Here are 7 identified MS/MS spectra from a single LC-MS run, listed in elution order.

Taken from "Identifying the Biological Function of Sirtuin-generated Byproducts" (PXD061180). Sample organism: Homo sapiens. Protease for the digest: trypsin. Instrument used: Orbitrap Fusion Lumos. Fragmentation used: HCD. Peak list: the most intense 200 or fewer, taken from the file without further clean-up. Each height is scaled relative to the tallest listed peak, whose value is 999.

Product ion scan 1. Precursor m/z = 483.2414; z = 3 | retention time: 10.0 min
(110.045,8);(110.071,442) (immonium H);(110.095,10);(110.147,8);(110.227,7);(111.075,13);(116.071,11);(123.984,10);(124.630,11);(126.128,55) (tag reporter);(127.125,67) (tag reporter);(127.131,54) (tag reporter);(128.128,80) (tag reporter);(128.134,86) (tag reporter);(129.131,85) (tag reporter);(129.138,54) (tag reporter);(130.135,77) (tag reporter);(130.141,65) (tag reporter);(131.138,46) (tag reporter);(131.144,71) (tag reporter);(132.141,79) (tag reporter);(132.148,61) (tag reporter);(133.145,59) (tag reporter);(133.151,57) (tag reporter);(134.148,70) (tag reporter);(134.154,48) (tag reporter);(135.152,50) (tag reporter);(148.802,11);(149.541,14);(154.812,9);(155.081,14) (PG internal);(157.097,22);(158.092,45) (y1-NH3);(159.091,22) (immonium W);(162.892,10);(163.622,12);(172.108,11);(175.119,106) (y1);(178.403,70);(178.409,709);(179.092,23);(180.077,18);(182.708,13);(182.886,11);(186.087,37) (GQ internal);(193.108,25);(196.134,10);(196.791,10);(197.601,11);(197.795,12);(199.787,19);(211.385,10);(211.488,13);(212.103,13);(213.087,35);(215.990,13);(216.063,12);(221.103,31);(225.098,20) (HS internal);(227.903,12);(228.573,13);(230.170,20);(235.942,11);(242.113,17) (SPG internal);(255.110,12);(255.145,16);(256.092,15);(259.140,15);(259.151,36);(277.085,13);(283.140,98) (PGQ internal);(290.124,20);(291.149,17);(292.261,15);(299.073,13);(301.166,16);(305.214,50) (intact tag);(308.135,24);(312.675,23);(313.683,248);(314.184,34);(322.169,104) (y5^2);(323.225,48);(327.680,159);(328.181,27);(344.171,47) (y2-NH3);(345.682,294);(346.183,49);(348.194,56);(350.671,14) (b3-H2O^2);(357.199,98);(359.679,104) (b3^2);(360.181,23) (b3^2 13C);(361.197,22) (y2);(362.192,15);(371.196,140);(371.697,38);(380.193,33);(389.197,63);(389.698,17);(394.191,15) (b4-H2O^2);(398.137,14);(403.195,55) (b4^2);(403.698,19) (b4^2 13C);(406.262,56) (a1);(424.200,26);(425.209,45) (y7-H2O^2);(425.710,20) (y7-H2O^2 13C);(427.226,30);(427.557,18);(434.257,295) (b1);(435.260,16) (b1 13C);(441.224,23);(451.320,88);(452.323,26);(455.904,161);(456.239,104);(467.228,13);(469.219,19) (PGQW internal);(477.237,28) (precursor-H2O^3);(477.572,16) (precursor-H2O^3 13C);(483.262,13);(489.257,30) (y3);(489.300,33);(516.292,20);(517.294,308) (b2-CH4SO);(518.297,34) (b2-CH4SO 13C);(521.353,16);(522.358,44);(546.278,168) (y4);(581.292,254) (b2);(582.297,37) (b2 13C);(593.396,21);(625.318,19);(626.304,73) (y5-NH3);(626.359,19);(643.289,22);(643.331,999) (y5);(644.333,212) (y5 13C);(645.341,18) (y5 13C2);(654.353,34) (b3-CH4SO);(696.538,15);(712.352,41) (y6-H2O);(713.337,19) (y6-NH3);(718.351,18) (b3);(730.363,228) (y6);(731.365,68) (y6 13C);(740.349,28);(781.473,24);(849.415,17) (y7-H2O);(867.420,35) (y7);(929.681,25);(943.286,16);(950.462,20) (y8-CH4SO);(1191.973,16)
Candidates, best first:
1) (+304.21)-EM(+15.99)HSPGQWR, firm, 99%

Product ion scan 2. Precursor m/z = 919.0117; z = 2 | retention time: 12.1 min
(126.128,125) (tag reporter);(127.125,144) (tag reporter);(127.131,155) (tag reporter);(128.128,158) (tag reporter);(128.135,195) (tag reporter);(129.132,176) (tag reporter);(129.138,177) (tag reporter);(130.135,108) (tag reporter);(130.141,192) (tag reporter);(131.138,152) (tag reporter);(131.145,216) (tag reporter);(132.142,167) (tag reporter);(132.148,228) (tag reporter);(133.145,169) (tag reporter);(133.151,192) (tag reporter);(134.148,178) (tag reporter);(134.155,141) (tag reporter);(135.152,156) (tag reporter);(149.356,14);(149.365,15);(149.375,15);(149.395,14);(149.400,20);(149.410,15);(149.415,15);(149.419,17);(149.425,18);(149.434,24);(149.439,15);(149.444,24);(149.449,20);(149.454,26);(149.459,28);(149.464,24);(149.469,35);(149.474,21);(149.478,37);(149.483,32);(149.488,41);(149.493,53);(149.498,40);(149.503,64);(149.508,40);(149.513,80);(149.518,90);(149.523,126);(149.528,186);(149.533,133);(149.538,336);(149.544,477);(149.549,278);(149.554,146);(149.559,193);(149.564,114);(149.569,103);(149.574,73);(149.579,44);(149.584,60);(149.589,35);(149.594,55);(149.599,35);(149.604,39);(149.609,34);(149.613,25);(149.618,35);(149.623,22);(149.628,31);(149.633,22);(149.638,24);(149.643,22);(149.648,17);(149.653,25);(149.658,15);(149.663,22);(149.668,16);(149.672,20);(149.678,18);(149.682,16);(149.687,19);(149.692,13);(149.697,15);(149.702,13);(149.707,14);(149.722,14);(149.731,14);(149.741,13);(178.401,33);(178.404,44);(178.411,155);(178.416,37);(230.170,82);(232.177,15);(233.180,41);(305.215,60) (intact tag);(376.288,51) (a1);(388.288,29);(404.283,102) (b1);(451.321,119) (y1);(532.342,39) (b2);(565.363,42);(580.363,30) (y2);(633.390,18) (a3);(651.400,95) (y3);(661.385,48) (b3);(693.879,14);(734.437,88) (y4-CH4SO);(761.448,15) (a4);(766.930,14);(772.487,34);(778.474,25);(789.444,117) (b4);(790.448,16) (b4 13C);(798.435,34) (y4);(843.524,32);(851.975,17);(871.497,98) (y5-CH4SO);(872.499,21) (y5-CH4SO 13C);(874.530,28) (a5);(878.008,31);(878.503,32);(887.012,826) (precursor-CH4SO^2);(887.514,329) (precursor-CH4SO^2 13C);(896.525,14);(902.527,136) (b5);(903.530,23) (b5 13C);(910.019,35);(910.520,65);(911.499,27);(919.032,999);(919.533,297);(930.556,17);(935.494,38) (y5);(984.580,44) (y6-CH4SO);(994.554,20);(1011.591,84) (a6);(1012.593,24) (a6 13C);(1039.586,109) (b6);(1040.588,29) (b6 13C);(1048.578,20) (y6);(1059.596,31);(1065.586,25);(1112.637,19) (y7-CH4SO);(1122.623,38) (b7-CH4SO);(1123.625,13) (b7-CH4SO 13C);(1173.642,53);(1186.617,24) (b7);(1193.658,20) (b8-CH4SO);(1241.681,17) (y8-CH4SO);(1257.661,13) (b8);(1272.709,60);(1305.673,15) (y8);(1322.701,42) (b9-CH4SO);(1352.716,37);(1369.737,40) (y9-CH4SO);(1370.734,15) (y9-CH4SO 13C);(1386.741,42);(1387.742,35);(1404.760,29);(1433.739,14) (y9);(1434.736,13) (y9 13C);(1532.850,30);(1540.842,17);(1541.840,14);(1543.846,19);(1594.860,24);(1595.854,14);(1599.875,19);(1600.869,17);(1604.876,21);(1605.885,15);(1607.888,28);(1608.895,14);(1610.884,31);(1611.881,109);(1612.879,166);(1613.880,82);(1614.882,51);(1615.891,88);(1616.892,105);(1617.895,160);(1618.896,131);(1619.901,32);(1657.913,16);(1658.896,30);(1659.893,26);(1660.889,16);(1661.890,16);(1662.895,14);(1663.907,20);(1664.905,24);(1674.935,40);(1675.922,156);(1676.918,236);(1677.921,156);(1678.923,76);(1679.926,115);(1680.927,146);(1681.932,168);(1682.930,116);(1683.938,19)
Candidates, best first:
1) (+304.21)-VQEQLHM(+15.99)AEK(+304.21), good, 90%

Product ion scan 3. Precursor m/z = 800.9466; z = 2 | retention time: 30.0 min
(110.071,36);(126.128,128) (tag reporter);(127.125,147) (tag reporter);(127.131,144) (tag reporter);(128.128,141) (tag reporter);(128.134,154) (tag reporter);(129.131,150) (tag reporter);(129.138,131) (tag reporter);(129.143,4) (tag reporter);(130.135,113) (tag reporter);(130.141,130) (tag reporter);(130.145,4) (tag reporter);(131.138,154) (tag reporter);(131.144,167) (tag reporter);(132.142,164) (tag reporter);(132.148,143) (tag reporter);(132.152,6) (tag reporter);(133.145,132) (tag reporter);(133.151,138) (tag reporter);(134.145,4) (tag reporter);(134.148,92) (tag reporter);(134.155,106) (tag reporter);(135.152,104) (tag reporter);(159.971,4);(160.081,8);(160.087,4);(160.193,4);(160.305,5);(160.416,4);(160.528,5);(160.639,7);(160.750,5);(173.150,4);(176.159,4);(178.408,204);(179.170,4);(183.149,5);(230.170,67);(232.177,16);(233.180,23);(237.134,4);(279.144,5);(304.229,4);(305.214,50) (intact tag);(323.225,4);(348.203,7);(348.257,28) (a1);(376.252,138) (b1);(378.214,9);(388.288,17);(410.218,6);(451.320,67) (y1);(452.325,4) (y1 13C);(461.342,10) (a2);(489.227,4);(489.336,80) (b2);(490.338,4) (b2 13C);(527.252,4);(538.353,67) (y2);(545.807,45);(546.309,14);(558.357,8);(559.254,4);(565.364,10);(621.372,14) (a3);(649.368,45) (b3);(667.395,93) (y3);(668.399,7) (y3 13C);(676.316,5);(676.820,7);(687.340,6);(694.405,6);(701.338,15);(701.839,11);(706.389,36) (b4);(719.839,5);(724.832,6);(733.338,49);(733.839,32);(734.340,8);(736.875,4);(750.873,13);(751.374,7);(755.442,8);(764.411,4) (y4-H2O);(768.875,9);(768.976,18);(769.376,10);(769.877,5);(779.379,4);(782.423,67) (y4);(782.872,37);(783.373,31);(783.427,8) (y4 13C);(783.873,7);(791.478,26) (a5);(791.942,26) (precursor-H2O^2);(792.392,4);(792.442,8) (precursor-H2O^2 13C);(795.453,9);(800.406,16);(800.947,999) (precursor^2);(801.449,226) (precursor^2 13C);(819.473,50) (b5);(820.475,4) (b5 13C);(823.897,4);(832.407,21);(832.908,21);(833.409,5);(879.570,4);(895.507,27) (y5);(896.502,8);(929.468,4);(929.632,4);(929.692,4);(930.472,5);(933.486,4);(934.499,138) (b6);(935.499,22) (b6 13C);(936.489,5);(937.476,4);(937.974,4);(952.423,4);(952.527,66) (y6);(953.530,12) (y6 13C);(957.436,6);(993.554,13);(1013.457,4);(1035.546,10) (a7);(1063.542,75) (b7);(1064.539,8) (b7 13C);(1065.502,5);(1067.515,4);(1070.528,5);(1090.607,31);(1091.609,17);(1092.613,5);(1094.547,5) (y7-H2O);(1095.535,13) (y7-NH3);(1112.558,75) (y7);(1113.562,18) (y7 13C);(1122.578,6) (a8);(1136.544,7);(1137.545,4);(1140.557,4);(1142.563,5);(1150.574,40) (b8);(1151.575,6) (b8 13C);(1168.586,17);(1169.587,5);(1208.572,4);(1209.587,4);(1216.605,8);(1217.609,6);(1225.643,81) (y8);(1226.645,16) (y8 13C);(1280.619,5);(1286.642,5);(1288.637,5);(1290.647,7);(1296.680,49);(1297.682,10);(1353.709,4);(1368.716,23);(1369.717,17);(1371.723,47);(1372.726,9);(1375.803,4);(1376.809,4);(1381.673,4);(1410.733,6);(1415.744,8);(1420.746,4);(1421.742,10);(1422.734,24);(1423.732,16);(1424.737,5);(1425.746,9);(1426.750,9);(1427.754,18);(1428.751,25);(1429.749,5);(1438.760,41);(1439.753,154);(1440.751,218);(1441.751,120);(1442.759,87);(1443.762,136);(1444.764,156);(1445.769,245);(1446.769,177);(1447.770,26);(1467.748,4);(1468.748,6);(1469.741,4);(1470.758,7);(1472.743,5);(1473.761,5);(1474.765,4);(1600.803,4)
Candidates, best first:
1) (+304.21)-ALC(+57.02)GLDESK(+304.21), firm, 99%

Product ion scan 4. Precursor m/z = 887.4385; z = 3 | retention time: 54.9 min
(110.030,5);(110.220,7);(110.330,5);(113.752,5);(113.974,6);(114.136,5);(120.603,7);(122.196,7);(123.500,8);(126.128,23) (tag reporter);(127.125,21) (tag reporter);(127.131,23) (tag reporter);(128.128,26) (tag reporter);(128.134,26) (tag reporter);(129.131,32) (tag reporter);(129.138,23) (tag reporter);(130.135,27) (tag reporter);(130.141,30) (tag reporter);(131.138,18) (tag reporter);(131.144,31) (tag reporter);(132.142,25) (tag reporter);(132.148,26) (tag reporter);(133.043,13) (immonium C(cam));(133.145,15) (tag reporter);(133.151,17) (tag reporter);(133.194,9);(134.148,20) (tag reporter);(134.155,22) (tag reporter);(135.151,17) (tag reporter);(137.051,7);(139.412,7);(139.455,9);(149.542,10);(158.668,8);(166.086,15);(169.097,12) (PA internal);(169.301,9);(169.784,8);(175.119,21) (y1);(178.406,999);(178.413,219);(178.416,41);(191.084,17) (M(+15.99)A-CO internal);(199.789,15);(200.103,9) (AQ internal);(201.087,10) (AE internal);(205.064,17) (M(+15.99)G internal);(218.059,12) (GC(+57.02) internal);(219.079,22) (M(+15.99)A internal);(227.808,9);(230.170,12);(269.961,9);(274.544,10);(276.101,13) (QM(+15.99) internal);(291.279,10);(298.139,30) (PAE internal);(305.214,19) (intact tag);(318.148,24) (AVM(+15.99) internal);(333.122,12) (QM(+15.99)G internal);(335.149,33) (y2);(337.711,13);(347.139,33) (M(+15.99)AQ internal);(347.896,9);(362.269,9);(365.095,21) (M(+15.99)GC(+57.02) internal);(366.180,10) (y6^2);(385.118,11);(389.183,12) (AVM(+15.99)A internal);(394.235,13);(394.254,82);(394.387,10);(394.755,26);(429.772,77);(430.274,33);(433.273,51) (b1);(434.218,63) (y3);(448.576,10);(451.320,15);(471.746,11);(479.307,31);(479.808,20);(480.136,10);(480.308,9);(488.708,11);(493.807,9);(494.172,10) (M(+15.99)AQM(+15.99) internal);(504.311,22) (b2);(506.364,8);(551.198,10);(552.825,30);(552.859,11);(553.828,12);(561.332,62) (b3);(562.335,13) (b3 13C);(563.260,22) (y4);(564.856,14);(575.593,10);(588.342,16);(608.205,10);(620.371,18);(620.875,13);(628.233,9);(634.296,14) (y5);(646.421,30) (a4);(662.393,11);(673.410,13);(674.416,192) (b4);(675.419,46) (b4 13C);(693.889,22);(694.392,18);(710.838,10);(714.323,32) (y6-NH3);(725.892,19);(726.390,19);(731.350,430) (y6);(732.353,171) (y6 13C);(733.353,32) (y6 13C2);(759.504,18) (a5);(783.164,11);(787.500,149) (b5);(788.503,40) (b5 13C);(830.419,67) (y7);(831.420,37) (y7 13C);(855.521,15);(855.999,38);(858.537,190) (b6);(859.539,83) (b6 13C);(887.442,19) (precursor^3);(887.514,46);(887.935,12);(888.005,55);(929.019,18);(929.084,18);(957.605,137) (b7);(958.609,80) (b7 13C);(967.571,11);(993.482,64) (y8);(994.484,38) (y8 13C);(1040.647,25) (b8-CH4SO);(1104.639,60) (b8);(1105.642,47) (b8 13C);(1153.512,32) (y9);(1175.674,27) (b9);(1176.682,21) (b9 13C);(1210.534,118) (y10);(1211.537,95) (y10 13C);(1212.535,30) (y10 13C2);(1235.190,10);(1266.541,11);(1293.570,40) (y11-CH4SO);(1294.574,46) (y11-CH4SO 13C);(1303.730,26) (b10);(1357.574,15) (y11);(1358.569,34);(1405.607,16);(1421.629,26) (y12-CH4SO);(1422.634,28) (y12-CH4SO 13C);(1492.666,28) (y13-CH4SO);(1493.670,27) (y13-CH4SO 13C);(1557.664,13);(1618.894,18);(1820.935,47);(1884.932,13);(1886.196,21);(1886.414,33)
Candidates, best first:
1) (+304.21)-QAGLLAVM(+15.99)AQM(+15.99)GC(+57.02)YVPAEVC(+57.02)R, firm, 99%

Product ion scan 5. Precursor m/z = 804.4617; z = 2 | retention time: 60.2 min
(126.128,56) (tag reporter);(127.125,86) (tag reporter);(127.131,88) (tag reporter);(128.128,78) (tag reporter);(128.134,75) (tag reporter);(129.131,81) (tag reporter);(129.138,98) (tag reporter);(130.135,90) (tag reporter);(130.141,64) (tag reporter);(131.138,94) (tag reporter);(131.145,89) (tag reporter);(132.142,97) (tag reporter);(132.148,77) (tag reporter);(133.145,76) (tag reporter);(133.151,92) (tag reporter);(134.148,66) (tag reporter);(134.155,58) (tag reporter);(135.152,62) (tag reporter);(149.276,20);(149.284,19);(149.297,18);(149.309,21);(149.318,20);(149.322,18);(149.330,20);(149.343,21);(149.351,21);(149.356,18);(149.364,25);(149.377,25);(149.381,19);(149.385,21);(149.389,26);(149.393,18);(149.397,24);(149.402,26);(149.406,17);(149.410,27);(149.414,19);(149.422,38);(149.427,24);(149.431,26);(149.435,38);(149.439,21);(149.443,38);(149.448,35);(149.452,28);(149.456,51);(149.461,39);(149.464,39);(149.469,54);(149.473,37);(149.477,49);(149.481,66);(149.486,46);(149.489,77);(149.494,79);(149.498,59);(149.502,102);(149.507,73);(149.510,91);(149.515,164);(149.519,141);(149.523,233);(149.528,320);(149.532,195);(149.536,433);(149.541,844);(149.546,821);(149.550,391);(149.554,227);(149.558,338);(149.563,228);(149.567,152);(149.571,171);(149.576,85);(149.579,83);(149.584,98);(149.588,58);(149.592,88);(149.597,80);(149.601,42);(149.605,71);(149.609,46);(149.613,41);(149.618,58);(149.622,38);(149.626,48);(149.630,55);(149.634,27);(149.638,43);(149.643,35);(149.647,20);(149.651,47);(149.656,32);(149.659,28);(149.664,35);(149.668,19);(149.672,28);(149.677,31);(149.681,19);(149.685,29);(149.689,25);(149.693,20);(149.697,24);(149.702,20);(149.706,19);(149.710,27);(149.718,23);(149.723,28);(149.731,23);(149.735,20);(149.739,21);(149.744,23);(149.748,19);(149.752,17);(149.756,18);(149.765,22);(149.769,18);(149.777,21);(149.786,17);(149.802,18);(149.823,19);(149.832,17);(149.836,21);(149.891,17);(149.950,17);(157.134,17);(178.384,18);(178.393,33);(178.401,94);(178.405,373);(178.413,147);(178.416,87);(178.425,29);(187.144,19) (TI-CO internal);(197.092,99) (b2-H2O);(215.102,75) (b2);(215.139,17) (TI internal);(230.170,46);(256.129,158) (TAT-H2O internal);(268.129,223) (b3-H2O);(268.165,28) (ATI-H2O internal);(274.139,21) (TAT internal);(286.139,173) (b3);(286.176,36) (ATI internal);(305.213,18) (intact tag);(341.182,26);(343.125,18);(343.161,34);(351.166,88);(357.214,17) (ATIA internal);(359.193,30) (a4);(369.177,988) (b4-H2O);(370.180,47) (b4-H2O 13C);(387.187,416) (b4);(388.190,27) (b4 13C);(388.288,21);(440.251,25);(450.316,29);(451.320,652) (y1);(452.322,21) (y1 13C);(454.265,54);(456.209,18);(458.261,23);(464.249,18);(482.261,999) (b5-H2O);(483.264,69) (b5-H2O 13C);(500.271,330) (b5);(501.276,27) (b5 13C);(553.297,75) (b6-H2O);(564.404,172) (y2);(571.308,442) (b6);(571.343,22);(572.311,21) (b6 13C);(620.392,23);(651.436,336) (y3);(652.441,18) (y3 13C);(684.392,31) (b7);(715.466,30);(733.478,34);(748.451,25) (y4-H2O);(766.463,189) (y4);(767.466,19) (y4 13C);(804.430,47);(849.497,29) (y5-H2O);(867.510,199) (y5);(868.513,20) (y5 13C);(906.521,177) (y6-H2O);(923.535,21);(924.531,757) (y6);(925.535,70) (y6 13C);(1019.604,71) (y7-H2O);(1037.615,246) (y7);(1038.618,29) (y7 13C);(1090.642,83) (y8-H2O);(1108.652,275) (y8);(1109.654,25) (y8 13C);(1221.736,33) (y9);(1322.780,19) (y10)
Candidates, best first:
1) (+42.01)-ATATIALGTDSIK(+304.21), firm, 99%

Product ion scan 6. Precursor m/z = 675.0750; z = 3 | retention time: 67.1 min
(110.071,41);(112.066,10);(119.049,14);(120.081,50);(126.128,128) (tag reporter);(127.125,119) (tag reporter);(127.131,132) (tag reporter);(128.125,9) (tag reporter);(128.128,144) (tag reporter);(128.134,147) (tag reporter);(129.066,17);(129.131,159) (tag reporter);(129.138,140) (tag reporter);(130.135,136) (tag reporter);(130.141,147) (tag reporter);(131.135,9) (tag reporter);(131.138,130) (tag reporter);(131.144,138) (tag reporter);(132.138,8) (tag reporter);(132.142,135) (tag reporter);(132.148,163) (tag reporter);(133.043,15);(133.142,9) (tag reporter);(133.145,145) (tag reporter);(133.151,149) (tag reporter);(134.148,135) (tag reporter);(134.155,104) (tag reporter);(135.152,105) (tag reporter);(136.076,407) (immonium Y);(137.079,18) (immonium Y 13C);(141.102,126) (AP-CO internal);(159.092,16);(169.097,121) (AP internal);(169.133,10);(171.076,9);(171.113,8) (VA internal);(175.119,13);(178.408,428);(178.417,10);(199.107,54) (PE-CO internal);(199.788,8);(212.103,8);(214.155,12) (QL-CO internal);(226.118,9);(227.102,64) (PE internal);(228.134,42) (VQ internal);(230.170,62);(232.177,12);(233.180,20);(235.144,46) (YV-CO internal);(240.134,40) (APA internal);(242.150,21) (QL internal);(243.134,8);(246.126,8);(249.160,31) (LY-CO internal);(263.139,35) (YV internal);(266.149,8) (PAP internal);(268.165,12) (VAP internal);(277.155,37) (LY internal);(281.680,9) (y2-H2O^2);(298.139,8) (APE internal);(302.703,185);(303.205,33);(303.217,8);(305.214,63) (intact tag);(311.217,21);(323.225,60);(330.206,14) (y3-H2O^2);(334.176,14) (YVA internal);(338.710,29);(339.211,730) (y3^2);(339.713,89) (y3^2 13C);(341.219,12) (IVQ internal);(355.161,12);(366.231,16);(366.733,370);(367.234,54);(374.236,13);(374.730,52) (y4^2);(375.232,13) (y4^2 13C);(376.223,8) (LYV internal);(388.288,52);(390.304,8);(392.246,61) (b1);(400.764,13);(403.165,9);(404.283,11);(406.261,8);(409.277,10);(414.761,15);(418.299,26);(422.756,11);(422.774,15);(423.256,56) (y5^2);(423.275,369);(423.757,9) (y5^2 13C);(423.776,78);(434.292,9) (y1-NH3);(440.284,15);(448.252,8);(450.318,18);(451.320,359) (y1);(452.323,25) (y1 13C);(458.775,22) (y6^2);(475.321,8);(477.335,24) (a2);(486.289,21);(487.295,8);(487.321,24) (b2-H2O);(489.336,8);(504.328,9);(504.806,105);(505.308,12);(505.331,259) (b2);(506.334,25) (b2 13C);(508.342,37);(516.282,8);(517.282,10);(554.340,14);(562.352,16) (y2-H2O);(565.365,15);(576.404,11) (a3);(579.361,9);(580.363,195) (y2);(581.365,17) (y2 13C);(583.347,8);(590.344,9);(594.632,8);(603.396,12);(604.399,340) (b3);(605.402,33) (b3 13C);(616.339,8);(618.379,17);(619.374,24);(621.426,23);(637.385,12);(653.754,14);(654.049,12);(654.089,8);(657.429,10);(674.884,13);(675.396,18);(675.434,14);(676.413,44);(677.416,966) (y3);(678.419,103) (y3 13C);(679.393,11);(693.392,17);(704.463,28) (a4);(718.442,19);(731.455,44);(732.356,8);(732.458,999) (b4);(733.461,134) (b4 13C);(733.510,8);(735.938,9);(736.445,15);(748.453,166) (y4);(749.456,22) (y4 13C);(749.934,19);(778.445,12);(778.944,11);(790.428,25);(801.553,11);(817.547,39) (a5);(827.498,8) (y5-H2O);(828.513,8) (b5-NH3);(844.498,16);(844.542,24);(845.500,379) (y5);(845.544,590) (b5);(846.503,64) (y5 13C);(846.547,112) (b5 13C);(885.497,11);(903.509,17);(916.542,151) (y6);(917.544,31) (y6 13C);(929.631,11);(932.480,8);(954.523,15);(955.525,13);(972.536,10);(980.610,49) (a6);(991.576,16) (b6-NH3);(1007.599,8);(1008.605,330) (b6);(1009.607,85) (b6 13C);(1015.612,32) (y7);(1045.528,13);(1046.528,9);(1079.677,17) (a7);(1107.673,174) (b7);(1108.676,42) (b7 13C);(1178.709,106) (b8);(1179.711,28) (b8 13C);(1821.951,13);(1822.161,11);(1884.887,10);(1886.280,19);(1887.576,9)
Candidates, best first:
1) (+304.21)-SIVQLYVAPAPEK(+304.21), firm, 99%

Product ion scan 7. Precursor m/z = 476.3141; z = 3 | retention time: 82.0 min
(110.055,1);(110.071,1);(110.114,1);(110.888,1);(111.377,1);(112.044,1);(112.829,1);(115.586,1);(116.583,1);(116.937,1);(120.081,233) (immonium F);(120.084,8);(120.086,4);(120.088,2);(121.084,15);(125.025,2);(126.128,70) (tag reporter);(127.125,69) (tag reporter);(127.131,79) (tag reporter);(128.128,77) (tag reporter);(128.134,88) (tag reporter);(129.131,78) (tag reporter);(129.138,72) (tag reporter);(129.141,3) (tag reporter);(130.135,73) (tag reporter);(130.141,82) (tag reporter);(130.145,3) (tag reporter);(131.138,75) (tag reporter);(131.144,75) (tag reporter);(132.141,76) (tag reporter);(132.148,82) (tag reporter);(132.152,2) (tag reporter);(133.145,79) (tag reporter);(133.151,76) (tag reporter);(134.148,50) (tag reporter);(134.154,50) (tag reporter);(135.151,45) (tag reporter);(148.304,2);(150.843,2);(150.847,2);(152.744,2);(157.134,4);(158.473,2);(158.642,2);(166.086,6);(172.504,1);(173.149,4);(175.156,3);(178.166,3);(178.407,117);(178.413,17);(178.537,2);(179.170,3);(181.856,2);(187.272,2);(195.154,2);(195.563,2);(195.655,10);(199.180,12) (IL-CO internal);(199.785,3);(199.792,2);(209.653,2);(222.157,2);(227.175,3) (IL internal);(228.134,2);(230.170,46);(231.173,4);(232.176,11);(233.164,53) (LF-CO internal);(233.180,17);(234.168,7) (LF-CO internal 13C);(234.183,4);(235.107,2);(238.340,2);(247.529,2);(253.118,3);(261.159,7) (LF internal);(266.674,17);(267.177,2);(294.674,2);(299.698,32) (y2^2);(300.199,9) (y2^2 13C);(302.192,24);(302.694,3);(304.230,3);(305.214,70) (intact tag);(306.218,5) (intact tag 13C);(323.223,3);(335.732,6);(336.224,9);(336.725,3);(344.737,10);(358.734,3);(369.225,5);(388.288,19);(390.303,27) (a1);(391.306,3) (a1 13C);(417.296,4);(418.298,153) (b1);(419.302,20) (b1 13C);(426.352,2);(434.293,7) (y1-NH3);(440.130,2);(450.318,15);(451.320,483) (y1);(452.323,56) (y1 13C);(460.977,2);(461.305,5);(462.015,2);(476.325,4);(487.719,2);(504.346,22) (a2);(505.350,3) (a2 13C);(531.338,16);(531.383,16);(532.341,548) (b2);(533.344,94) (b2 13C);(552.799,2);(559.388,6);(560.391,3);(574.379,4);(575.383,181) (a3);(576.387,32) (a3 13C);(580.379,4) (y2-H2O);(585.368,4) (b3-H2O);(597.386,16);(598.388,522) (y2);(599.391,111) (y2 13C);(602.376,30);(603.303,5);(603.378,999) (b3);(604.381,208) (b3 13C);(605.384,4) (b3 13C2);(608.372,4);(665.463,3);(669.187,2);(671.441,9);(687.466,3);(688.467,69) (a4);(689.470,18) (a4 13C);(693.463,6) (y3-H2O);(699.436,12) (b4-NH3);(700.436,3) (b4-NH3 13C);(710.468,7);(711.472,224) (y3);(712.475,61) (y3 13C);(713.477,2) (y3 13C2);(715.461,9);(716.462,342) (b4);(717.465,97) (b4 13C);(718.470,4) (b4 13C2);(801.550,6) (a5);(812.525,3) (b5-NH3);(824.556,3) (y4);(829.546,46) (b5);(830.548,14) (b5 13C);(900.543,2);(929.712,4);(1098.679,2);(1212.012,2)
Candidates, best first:
1) (+304.21)-LNAILFK(+304.21), firm, 99%